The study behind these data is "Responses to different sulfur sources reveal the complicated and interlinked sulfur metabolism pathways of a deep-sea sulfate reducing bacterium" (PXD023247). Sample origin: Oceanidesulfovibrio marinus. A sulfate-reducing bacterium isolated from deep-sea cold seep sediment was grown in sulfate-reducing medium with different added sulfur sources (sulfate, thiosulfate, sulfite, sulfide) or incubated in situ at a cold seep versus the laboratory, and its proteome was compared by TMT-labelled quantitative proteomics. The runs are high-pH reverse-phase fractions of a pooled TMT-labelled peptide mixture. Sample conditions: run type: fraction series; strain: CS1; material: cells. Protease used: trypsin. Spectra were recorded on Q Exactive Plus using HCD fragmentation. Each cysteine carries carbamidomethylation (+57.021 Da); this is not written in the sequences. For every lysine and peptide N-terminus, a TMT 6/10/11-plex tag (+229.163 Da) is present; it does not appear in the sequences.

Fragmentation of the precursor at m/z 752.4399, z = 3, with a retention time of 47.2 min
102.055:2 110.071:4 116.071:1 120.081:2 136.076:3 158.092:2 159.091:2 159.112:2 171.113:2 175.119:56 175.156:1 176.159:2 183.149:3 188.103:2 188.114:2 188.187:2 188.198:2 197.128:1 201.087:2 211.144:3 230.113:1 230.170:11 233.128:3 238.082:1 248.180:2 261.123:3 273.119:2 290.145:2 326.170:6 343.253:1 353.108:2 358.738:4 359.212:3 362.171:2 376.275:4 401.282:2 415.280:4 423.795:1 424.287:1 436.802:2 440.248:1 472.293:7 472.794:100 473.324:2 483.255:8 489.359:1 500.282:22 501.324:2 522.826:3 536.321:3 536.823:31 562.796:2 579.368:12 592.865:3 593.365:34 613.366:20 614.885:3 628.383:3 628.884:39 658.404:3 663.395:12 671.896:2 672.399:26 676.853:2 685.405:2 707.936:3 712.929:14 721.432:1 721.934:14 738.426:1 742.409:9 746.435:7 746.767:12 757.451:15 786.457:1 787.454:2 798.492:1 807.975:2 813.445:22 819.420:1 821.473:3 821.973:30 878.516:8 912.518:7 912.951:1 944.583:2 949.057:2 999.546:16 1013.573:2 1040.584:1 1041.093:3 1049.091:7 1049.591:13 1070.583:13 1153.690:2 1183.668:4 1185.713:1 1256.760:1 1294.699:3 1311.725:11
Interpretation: EKLDQLASVAEIPIDR, 0.99
Elemental formula: C94[13C]8H173N23[15N]2O31
Precursor error: +1.8 ppm
Intensity explained: 80%
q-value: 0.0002
Source protein: Transcription termination/antitermination protein NusA (nusA, A0A6P1ZGN3)
Ion assignments: imm E at 102.055 | y1-NH3 at 158.092 | internal VA at 171.113 | y1 at 175.119 | internal IP-CO at 183.149 | internal AE at 201.087 | internal IP at 211.144 | cleaved tag at 230.170 | y2-NH3 at 273.119 | y2 at 290.145 | internal PID at 326.170 | b2²⁺ at 358.738 | b1 at 359.212 | b3²⁺ at 415.280 | b4²⁺ at 472.794 | y4-NH3 at 483.255 | y4 at 500.282 | b5²⁺ at 536.823 | b6²⁺ at 593.365 | y5 at 613.366 | b7²⁺ at 628.884 | b8-H2O²⁺ at 663.395 | b8²⁺ at 672.399 | b9-H2O²⁺ at 712.929 | b9²⁺ at 721.934 | y6 at 742.409 | precursor-H2O³⁺ at 746.435 | precursor-NH3³⁺ at 746.767 | b10²⁺ at 757.451 | y7 at 813.445 | b11²⁺ at 821.973 | b12²⁺ at 878.516 | y8 at 912.518 | b4 at 944.583 | y15²⁺ at 949.057 | y9 at 999.546 | b15²⁺ at 1041.093 | y10 at 1070.583 | y11 at 1183.668 | b6 at 1185.713 | b7 at 1256.760 | y12-NH3 at 1294.699 | y12 at 1311.725